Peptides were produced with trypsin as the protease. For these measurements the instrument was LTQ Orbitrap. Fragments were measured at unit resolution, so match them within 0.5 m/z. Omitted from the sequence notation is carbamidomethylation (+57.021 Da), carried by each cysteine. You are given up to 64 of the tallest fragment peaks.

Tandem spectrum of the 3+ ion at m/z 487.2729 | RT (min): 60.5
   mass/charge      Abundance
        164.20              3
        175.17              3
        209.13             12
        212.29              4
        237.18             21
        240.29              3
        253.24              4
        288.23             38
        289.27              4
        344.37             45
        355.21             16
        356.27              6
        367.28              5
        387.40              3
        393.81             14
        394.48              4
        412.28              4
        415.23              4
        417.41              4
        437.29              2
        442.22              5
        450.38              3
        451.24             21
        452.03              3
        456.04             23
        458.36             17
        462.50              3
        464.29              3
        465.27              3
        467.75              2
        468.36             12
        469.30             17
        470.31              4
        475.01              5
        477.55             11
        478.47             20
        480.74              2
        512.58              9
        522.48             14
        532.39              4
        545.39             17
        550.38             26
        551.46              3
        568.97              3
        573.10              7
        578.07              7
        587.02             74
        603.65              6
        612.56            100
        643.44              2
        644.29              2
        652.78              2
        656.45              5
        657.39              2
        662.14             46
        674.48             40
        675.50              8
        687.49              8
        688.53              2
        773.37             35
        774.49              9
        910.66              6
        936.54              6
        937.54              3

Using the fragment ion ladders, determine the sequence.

Precursor m/z 487.2729, charge 3+, neutral mass 1458.797 Da.

Starting from water plus a proton (19.018), the y series reads from the C-terminus:
y1 175.17: +156.15 = R
y2 288.23: +113.06 = L/I
y3 417.41: +129.18 = E
y4 545.39: +127.98 = K/Q
y5 674.48: +129.09 = E
y6 773.37: +98.89 = V
y7 910.66: +137.29 = H
The last y ion falls 549.14 short of MH+, which corresponds to residues not identified by this step

We read the b series from the N-terminus, starting from a proton (1.007):
b2 237.18: +236.17 = a gap consistent with H + V
b4 437.29: +200.11 = a gap consistent with A + E, or L/I + S, or T + V
b5 550.38: +113.09 = L/I
b6 687.49: +137.11 = H

Putting the steps together: [236.17][200.11]LHVE(K/Q)ELR. This is not a full sequence. Read L as L or I.

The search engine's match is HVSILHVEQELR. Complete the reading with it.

236.17 = HV (calculated 236.127)
200.11 = SI (calculated 200.116)
Whole peptide: calculated 1458.794 Da, measured 1458.797.

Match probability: 0.99
Peak labels: y1 at 175.17; y3^2 or a2 at 209.13; b2 at 237.18; y2 at 288.23; b6^2 at 344.37; y6^2 at 387.40; b7^2 at 393.81; y3 at 417.41; b4 at 437.29; y7^2 at 456.04; b8^2 at 458.36; y8^2 at 512.58; b9^2 at 522.48; b5-H2O at 532.39; y4 at 545.39; b5 at 550.38; b5+i at 551.46; y9^2 at 568.97; b10^2 at 587.02; y10^2 at 612.56; b11^2 at 643.44; y5-H2O at 656.45; y11^2 at 662.14; y5 at 674.48; y5+i at 675.50; b6 at 687.49; b6+i at 688.53; y6 at 773.37; y6+i at 774.49; y7 at 910.66